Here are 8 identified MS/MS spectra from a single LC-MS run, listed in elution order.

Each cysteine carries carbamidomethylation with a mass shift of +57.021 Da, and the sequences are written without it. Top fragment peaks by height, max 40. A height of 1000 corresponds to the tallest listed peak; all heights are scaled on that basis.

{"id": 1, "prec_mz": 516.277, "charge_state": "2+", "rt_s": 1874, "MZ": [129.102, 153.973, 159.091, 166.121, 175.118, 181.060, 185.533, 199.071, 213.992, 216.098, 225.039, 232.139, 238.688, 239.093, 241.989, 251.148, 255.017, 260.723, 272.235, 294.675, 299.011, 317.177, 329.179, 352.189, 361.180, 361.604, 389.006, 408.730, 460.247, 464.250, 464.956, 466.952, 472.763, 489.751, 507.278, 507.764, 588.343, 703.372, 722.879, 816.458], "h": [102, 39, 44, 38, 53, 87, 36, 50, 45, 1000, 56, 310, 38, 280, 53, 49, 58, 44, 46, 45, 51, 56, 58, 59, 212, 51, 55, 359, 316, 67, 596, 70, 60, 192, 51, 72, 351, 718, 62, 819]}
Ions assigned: y1 = 175.118 | y2 = 232.139 | y3 = 361.180 | y4 = 460.247 | y5 = 588.343 | y5^2 = 294.675 | y6 = 703.372 | y6^2 = 352.189 | y7 = 816.458 | y7^2 = 408.730 | y8^2 = 472.763 | b2 = 216.098 | b3 = 329.179 | y8-NH3^2 = 464.250 | b2-NH3 = 199.071 | precursor-NH3^2 = 507.764
Sequence: SQLDKVEGR - 0.99
Monoisotopic mass: 1030.5407 Da | Intensity explained: 67% | Neutral mass: 1030.539 Da | Order taken from the database: none

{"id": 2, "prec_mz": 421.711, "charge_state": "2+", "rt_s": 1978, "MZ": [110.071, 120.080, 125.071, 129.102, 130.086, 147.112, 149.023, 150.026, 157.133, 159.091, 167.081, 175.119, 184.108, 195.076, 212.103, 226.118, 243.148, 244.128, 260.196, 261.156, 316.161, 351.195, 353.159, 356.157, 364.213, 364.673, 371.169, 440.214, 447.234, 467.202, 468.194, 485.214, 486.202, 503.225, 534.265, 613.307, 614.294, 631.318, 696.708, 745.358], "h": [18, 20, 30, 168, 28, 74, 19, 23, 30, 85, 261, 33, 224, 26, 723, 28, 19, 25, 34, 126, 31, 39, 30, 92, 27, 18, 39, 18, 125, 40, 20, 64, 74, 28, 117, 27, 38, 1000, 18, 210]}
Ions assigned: y1 = 147.112 | y2 = 261.156 | y3 = 447.234 | y4 = 534.265 | y5 = 631.318 | y5^2 = 316.161 | y6 = 745.358 | b2 = 212.103 | y1-H2O = 129.102 | y1-NH3 = 130.086 | y2-NH3 = 244.128 | y5-H2O = 613.307 | y5-NH3 = 614.294 | y6-NH3^2 = 364.673 | b2-NH3 = 195.076 | a2 = 184.108 | internal PSW-H2O = 353.159 | internal PSW = 371.169 | internal NPSW = 485.214 | imm(W) = 159.091
Sequence: PNPSWNK - 0.99
Monoisotopic mass: 841.4083 Da | Intensity explained: 78% | Neutral mass: 841.407 Da | Order taken from the database: none

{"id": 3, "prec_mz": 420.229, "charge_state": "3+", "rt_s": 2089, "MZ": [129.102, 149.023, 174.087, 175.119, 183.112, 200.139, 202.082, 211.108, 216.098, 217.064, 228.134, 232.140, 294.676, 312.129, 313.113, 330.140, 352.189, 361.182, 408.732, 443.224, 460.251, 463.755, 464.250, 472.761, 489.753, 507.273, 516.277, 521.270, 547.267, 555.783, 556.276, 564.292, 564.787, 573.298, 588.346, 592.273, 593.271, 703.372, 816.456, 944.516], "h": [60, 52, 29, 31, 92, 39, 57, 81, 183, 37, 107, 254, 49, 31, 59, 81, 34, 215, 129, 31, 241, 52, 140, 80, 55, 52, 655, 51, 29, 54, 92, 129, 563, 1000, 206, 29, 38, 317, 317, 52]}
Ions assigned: y1 = 175.119 | y2 = 232.140 | y3 = 361.182 | y4 = 460.251 | y5 = 588.346 | y5^2 = 294.676 | y6 = 703.372 | y6^2 = 352.189 | y7 = 816.456 | y7^2 = 408.732 | y8 = 944.516 | y8^2 = 472.761 | y9^2 = 516.277 | y10^2 = 573.298 | b2 = 228.134 | b4 = 443.224 | y8-H2O^2 = 463.755 | y8-NH3^2 = 464.250 | y9-H2O^2 = 507.273 | y10-H2O^2 = 564.292 | y10-NH3^2 = 564.787 | b2-NH3 = 211.108 | a2 = 200.139 | internal NS-CO = 174.087 | internal NS = 202.082 | internal SQ = 216.098 | internal NSQ-H2O = 312.129 | internal NSQ = 330.140
Sequence: INSQLDKVEGR - 0.99
Monoisotopic mass: 1257.6677 Da | Intensity explained: 89% | Neutral mass: 1257.665 Da | Order taken from the database: none

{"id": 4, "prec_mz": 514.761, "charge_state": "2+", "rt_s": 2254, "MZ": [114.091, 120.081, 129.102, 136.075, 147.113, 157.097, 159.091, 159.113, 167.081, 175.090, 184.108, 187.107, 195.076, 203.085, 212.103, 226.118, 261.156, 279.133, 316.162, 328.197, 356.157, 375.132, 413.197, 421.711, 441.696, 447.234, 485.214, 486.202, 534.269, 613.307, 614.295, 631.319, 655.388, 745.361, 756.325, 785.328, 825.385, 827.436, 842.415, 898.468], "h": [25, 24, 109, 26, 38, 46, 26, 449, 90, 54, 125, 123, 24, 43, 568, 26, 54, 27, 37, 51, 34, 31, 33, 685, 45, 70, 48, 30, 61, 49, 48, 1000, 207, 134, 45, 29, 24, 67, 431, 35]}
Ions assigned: y1 = 147.113 | y2 = 261.156 | y3 = 447.234 | y4 = 534.269 | y5 = 631.319 | y5^2 = 316.162 | y6 = 745.361 | y7 = 842.415 | y7^2 = 421.711 | b2 = 187.107 | y1-H2O = 129.102 | y5-H2O = 613.307 | y5-NH3 = 614.295 | y7-NH3 = 825.385 | y7-NH3^2 = 413.197 | a2 = 159.113 | internal PN-CO = 184.108 | internal PN = 212.103 | internal NPSW = 485.214 | imm(W) = 159.091
Sequence: SVPNPSWNK - 0.99
Monoisotopic mass: 1027.5087 Da | Intensity explained: 81% | Neutral mass: 1027.507 Da | Order taken from the database: S1-V2

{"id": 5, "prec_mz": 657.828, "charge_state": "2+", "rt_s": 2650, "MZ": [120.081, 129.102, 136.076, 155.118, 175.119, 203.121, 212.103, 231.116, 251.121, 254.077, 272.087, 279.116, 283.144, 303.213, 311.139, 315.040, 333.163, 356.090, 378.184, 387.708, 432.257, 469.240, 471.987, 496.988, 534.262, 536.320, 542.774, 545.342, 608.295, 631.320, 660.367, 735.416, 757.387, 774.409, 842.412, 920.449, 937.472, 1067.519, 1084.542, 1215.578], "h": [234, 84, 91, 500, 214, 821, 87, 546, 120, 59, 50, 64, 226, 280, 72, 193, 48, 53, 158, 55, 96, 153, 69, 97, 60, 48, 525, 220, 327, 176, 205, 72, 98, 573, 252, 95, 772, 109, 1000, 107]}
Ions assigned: y1 = 175.119 | y2 = 303.213 | y3 = 432.257 | y4 = 545.342 | y5 = 660.367 | y6 = 774.409 | y6^2 = 387.708 | y7 = 937.472 | y7^2 = 469.240 | y8 = 1084.542 | y8^2 = 542.774 | y9 = 1215.578 | y9^2 = 608.295 | b2 = 231.116 | b3 = 378.184 | y6-NH3 = 757.387 | y7-NH3 = 920.449 | y8-NH3 = 1067.519 | y8-NH3^2 = 534.262 | a2 = 203.121 | internal MF-CO = 251.121 | internal MF = 279.116 | internal FY-CO = 283.144 | internal FY = 311.139 | imm(F) = 120.081 | imm(Y) = 136.076
Sequence: VMFYNDIEKR - 0.99
Monoisotopic mass: 1313.6438 Da | Intensity explained: 80% | Neutral mass: 1313.641 Da | Order taken from the database: none

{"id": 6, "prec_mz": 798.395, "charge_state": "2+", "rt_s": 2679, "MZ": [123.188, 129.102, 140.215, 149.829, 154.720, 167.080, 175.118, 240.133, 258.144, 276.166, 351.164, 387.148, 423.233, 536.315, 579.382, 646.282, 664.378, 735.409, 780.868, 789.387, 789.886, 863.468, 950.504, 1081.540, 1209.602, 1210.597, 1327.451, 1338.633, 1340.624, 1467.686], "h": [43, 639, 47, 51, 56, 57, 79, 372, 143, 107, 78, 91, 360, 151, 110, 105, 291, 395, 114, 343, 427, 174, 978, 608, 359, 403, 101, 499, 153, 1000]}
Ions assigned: y1 = 175.118 | y2 = 276.166 | y3 = 423.233 | y4 = 536.315 | y5 = 664.378 | y6 = 735.409 | y7 = 863.468 | y8 = 950.504 | y9 = 1081.540 | y10 = 1209.602 | y11 = 1338.633 | y12 = 1467.686 | b2 = 258.144 | b5 = 646.282 | b2-H2O = 240.133 | precursor-H2O^2 = 789.387 | precursor-NH3^2 = 789.886 | internal EEQ = 387.148 | y10 isotope = 1210.597
Sequence: KEEQMSQAQLFTR - 0.99
Monoisotopic mass: 1594.7773 Da | Intensity explained: 83% | Neutral mass: 1594.775 Da | Order taken from the database: none

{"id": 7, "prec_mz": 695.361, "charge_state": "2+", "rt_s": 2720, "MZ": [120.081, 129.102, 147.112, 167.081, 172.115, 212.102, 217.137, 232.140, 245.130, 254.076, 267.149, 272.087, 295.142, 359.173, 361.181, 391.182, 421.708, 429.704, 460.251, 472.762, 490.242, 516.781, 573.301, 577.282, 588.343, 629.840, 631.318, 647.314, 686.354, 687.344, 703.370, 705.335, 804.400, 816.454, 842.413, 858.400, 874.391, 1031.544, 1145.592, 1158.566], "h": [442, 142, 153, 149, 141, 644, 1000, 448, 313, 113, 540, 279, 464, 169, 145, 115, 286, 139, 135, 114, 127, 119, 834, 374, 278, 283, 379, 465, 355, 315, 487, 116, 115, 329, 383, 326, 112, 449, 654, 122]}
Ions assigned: y2 = 232.140 | y3 = 361.181 | y4 = 460.251 | y5 = 588.343 | y6 = 703.370 | y7 = 816.454 | y8^2 = 472.762 | y9 = 1031.544 | y10 = 1145.592 | y10^2 = 573.301 | y11^2 = 629.840 | b2 = 245.130 | b3 = 359.173 | b6 = 687.344 | b10 = 1158.566 | a2 = 217.137 | precursor-H2O^2 = 686.354
Sequence: MINSQLDKVEGR - 0.99
Monoisotopic mass: 1388.7082 Da | Intensity explained: 51% | Neutral mass: 1388.707 Da | Order taken from the database: G11-R12

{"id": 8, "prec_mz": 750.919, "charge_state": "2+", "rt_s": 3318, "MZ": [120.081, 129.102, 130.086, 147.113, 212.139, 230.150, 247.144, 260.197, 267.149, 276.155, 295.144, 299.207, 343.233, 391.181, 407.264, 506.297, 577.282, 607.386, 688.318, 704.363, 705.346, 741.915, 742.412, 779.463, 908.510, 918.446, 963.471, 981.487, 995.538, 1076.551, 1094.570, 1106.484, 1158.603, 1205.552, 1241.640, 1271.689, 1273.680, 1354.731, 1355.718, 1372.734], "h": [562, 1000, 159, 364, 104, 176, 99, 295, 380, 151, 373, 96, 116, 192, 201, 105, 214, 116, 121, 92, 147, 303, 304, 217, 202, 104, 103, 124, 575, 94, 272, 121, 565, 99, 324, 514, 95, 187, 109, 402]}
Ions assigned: y1 = 147.113 | y2 = 260.197 | y3 = 407.264 | y5 = 607.386 | y7 = 779.463 | y8 = 908.510 | y9 = 995.538 | y10 = 1158.603 | y11 = 1271.689 | y12 = 1372.734 | b2 = 230.150 | b3 = 343.233 | b4 = 506.297 | b9 = 981.487 | b10 = 1094.570 | b11 = 1241.640 | b12 = 1354.731 | y1-H2O = 129.102 | y1-NH3 = 130.086 | y12-NH3 = 1355.718 | b2-H2O = 212.139 | b6-H2O = 704.363 | b6-NH3 = 705.346 | b9-H2O = 963.471 | precursor-H2O^2 = 741.915 | precursor-NH3^2 = 742.412 | imm(F) = 120.081
Sequence: KTLYSEATSLFIK - 0.99
Monoisotopic mass: 1499.8235 Da | Intensity explained: 78% | Neutral mass: 1499.823 Da | Order taken from the database: A7-T8

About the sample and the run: The material is from Homo sapiens. The fragmentation method was HCD.